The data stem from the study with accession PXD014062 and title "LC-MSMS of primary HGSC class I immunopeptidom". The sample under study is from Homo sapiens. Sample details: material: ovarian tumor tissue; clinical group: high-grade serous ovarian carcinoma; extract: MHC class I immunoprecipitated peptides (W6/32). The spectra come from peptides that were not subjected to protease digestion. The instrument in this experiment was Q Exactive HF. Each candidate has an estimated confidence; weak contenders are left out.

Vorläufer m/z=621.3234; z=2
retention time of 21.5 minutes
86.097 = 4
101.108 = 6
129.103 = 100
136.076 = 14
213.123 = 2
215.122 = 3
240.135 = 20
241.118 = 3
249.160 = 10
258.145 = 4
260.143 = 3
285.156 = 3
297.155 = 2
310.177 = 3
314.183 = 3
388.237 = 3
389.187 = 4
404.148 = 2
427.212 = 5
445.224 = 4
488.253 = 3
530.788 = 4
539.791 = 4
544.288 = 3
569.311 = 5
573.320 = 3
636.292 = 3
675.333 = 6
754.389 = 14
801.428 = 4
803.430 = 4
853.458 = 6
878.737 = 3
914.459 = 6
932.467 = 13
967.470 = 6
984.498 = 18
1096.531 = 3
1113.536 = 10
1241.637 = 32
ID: KEMVGQKMKY [99%]
Molecular formula: C54H92N14O15S2
Precursor mass error: +1.2 ppm
Intensity explained: 55%
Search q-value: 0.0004
Species: Homo sapiens
Residues whose order the peaks leave open: G5-Q6
Fragment assignments:
parent+ 1241.64
b2-H2O+ 240.14
y8+ 984.50
immonium Y 136.08
y6+ 754.39
b8+ 932.47
y9+ 1113.54
a1+ 101.11
b8-H2O+ 914.46
y7+ 853.46
y8-NH3+ 967.47
y4+ 569.31
b3+ 389.19
b2+ 258.15
b7+ 801.43
internal-GQKM 445.22
b9++ 530.79
internal-KM 260.14
b4+ 488.25
y2+ 310.18
internal-GQK 314.18
internal-VGQ 285.16
internal-KMK 388.24
b2-NH3+ 241.12